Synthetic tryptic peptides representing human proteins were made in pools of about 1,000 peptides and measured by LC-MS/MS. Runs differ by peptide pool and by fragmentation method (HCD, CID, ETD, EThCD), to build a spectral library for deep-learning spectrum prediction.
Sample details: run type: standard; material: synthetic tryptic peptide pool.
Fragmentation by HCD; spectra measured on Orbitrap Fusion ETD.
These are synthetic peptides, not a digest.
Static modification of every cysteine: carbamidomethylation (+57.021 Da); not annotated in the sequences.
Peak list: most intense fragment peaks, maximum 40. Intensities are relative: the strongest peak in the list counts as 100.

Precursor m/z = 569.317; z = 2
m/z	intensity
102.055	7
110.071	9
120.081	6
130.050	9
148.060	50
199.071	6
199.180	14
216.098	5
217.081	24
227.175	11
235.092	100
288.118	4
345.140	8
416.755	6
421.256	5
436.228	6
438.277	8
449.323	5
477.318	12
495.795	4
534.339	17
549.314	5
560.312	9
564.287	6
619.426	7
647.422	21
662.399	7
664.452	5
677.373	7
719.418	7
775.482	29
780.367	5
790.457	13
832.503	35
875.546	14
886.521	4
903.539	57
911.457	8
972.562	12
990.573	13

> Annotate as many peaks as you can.
m/z 102.055: imm(E)
m/z 110.071: imm(H)
m/z 130.050: y1-H2O
m/z 148.060: y1
m/z 199.180: a2
m/z 216.098: int. GAS
m/z 217.081: y2-H2O
m/z 227.175: b2
m/z 235.092: y2
m/z 288.118: y3-H2O
m/z 345.140: y4-H2O
m/z 416.755: b8 2+
m/z 421.256: int. LIHG
m/z 436.228: int. HGLQ
m/z 449.323: a4
m/z 477.318: b4
m/z 495.795: b10 2+
m/z 534.339: b5
m/z 560.312: prec-H2O 2+
m/z 619.426: a6
m/z 647.422: b6
m/z 775.482: b7
m/z 780.367: y8-H2O
m/z 832.503: b8
m/z 875.546: a9
m/z 886.521: b9-NH3
m/z 903.539: b9
m/z 911.457: y9
m/z 972.562: b10-H2O
m/z 990.573: b10

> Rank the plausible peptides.
1. ILIHGLQGASE [99%]

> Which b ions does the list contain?
b2, b4, b5, b6, b7, b8, b9 and b10.